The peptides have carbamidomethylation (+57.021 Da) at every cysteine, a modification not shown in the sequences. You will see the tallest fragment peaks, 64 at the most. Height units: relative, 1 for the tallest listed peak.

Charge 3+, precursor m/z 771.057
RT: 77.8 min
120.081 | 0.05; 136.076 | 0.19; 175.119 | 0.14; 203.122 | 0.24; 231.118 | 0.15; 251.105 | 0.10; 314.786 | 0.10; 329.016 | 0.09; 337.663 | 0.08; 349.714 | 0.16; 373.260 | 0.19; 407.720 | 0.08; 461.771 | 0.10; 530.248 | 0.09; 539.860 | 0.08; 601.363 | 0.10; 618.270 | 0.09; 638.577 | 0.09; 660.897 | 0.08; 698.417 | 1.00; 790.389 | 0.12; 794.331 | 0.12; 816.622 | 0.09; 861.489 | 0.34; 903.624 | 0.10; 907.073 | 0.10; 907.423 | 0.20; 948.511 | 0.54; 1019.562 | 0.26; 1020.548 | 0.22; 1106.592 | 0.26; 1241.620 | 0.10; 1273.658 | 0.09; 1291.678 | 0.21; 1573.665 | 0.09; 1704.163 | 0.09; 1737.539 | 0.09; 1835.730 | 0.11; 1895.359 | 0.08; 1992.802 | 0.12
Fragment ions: 120.081 F immonium, 136.076 Y immonium, 175.119 y1+, 203.122 a2+, 231.118 b2+, 251.105 internal SY, 349.714 y6++, 373.260 y3+, 601.363 y5+, 698.417 y6+, 794.331 b8+, 861.489 y7+, 907.423 b9+, 948.511 y8+, 1019.562 y9+, 1106.592 y10+, 1273.658 y12-H2O+, 1291.678 y12+
First choice: MVFGACAGLIGQSASYPLDVVR
P(correct): 99%
Modifications: only the fixed ones
Molecular formula: C102H163N27O30S2
Intensity explained: 66%
Cleavages seen: 12 of 21
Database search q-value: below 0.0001
Organism: Mus musculus
Neutral mass: 2310.149 Da
Order taken from the database: M1-V2, F3-G8, G11-Q12, L18-D19

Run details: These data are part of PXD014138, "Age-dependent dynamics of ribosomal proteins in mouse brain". The origin of the sample is Mus musculus. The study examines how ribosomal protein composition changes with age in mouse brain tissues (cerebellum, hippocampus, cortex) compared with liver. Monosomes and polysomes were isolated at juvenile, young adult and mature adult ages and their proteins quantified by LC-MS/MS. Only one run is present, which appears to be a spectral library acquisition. Protease used: trypsin. The measurements were made on Orbitrap Fusion.